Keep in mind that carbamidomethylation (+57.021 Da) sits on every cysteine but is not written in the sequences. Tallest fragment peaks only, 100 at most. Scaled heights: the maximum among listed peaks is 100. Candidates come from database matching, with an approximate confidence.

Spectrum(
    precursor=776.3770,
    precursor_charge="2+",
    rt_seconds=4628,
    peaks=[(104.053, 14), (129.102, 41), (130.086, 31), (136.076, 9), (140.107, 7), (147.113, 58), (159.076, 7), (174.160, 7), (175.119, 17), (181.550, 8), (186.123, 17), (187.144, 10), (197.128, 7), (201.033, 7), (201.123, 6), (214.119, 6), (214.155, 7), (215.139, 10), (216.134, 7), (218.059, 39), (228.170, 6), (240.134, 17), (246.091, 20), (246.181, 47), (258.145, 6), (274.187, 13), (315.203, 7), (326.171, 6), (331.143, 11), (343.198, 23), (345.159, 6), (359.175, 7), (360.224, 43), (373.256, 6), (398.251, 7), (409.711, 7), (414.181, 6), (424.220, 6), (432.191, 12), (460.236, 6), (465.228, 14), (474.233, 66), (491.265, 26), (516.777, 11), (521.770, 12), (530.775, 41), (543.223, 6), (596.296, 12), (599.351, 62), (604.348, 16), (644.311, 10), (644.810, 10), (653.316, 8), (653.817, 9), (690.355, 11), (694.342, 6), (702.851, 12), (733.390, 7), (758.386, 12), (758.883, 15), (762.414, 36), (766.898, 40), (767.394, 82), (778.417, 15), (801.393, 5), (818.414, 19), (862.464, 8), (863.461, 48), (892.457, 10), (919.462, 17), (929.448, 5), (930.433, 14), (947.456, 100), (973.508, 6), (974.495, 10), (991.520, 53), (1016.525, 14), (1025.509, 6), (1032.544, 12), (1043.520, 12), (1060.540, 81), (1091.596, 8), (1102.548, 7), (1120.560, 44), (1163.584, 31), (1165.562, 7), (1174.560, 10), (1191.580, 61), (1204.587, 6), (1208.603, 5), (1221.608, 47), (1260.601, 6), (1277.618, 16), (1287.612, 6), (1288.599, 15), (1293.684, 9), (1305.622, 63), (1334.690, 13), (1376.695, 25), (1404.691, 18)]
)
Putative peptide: GCLTEQTYPEVVR
Estimated confidence: very high, 99%
Modifications: only the fixed ones
Formula: C66H106N18O23S
Precursor mass error: -0.3 ppm
Explained intensity: 24%
Cleavages seen: 10 of 12
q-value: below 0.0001
Peak identities: 136.076 [immonium Y]; 175.119 [y1]; 218.059 [b2]; 274.187 [y2]; 326.171 [int. PEV]; 331.143 [b3]; 373.256 [y3]; 414.181 [b4-H2O]; 432.191 [b4]; 543.223 [b5-H2O]; 599.351 [y5]; 762.414 [y6]; 863.461 [y7]; 973.508 [y8-H2O]; 974.495 [y8-NH3]; 991.520 [y8]; 1102.548 [y9-H2O]; 1120.560 [y9]; 1204.587 [y10-NH3]; 1221.608 [y10]; 1334.690 [y11]
Another precursor seems to contribute: QLREYQELMNVK, 2+, precursor 775.90. Ions: 147.113 [y1]; 246.181 [y2]; 360.224 [y3]; 398.251 [b3]; 491.265 [y4]; 604.348 [y5]; 690.355 [b5]; 733.390 [y6]; 818.414 [b6]; 947.456 [b7]; 1060.540 [b8]; 1191.580 [b9]; 1305.622 [b10]; 1404.691 [b11]

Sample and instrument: Species listed for the study: Escherichia coli and Homo sapiens. Experimental condition: strain: A549; material: cells; treatment: no fixation; dose: 1 mM labeling reagent; time: 30 min labeling; medium: Ham's F-12K with 10% FBS. The sample was digested using trypsin. The mass spectrometer used was Orbitrap Eclipse, with HCD as the fragmentation method.